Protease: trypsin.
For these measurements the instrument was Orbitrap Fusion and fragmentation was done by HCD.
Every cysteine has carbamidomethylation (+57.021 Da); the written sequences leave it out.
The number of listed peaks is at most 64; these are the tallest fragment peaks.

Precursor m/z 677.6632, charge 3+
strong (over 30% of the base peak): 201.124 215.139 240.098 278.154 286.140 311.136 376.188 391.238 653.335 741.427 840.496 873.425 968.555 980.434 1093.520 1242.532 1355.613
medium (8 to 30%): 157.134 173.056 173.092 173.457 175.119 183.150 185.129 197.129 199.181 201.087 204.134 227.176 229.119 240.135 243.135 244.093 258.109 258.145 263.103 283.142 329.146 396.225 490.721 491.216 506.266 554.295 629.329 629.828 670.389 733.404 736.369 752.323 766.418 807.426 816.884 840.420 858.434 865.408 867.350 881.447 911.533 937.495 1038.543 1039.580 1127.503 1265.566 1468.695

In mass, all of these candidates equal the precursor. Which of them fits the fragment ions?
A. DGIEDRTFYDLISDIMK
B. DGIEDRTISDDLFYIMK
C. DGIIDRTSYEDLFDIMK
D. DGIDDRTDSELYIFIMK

DGIIDRTSYEDLFDIMK, option C.

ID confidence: 0.99
Explained peaks:
278.15  y2
391.24  y3
506.27  y4
653.34  y5
766.42  y6
881.45  y7
816.88  y13++
873.43  y14++
173.06  b2
286.14  b3
858.43  b8
1265.57  b11
840.42  b8-H2O
258.15  a3
376.19  internal DLF
491.22  internal DLFD